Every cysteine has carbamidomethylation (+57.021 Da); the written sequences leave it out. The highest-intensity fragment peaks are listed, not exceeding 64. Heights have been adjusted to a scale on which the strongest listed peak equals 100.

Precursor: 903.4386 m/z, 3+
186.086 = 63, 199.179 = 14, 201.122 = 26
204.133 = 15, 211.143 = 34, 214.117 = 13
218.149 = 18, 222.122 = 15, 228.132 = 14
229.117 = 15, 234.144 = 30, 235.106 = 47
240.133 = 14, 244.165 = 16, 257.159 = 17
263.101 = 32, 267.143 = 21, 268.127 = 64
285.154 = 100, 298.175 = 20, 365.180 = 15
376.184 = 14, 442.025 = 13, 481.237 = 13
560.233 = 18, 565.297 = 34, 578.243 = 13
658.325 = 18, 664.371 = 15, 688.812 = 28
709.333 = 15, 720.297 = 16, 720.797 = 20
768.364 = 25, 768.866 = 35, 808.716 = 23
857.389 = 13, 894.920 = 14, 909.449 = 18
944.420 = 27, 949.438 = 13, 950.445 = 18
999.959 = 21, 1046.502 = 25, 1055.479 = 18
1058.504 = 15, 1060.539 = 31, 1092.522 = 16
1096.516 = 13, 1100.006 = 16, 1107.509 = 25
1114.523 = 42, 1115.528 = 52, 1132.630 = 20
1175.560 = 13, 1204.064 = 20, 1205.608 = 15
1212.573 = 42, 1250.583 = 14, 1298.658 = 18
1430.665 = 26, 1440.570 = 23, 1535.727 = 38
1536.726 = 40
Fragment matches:
| m/z | ion |
|---|---|
| 186.086 | b2 |
| 234.144 | y2 |
| 257.159 | a3 |
| 267.143 | b3-18 |
| 268.127 | b3-17 |
| 285.154 | b3 |
| 298.175 | internal-PLS |
| 365.180 | b4-17 |
| 565.297 | y5 |
| 664.371 | y6 |
| 768.364 | y13^2 |
| 768.866 | y13^2 13C |
| 808.716 | y22^3 |
| 909.449 | y8 |
| 949.438 | y17^2 |
| 999.959 | y18^2 |
| 1046.502 | y9 |
| 1107.509 | y20^2 |
| 1204.064 | y22-17^2 |
| 1212.573 | y22^2 |
| 1535.727 | y13 |
| 1536.726 | y13 13C |
Ranked matches:
#1 QGVPLSQTSSSTPYTQHNMVSMLSK: 0.90
Modifications: none
Formula: C114H186N32O40S2
Theoretical neutral mass: 2707.2946 Da
Bond coverage: 11 of 24
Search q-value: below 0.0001
Protein: Ubiquitin associated protein 2-like (UBAP2L, A0A671VQJ6)
Organism: Sparus aurata
Observed mass: 2707.294 Da

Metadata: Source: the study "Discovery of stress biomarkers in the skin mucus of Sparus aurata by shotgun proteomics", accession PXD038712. Sample organism: Sparus aurata. Enzymatic digestion was performed using trypsin. These spectra were measured on Q Exactive.